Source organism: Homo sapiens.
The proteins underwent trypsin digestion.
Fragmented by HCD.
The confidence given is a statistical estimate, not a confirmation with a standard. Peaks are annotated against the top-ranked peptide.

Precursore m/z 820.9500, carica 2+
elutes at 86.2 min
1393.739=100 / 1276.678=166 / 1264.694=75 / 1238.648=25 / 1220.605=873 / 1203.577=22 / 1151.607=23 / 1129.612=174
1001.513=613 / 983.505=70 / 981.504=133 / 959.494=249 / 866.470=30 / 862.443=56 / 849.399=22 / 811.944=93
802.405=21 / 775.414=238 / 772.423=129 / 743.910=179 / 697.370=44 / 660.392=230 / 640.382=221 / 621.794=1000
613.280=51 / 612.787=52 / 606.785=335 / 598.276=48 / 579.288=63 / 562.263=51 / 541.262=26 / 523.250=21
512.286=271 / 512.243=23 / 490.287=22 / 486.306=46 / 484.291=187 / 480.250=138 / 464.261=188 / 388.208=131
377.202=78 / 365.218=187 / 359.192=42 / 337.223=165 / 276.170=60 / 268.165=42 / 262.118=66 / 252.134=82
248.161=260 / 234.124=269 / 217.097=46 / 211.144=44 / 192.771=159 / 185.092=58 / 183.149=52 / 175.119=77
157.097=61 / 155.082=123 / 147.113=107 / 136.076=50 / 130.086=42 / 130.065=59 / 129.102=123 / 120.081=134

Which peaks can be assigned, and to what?
147.11 [y1 +K]; 248.16 [y2 +T]; 377.20 [y3 +E]; 490.29 [y4 +L]; 660.39 [y6 +GL]; 775.41 [y7 +N[Deamidated]]; 1001.51 [y9 +PE]; 1129.61 [y10 +K]; 1276.68 [y11 +F]; 743.91 [y13^2 +PL]; 772.42 [y14^2 +G]; 155.08 [b2 +PG]; 252.13 [b3 +P]; 365.22 [b4 +L]; 512.29 [b5 +F]; 640.38 [b6 +K]; 866.47 [b8 +PE]; 981.50 [b9 +N[Deamidated]]; 1151.61 [b11 +GL]; 1264.69 [b12 +L]; 1393.74 [b13 +E]; 697.37 [b13^2]; 129.10 [y1-H2O]; 130.09 [y1-NH3]; 359.19 [y3-H2O]; 983.51 [y9-H2O]; 234.12 [b3-H2O]; 337.22 [a4]; 484.29 [a5]; 811.94 [prec-H2O^2]; 183.15 [internal PL-CO]; 211.14 [internal PL]; 268.17 [internal GPL]; 276.17 [internal FK]; 486.31 [internal PLFK]; 120.08 [imm F]

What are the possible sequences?
PGPLFKPEN[Deamidated]GLLETK
Probability correct: 99%

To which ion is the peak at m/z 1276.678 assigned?
The ion observed at m/z 1276.678 is y11. It represents the last 11 residues (FKPENGLLETK), charge 1+.

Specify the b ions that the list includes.
b2, b3, b4, b5, b6, b8, b9, b11, b12 and b13.

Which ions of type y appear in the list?
y1, y2, y3, y4, y6, y7, y9, y10, y11, y13 and y14.